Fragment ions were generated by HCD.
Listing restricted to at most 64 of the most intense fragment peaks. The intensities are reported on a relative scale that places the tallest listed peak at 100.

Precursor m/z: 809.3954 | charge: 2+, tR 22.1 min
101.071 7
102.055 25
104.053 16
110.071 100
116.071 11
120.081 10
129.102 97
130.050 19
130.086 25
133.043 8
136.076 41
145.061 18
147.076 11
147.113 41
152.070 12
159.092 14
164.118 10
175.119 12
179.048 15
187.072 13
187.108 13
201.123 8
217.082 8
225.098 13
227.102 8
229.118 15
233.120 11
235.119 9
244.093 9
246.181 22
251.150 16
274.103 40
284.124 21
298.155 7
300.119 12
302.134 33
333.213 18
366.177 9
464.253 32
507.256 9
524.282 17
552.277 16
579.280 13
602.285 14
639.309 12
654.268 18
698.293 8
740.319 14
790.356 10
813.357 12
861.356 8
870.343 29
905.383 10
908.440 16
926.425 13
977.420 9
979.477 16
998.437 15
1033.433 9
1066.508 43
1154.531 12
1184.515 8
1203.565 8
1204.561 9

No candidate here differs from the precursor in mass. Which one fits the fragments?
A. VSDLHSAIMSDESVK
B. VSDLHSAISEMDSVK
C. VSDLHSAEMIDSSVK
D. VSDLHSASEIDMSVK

D

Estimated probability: 0.99
Fragment assignments: 110.071 (immonium H), 129.102 (y1-H2O), 1066.508 (y10), 147.113 (y1), 302.134 (b3), 464.253 (y4), 102.055 (immonium E), 130.086 (y1-NH3), 246.181 (y2), 284.124 (b3-H2O), 333.213 (y3), 524.282 (a5), 552.277 (b5), 251.150 (LH internal), 104.053 (immonium M), 979.477 (y9), 908.440 (y8), 229.118 (DL internal), 602.285 (y11++), 579.280 (y5), 187.108 (b2), 225.098 (HS internal), 926.425 (b9), 1154.531 (b11), 639.309 (b6), 366.177 (DLH internal), 1204.561 (y11 M+1), 1203.565 (y11), 201.123 (DL-CO internal), 217.082 (SE internal)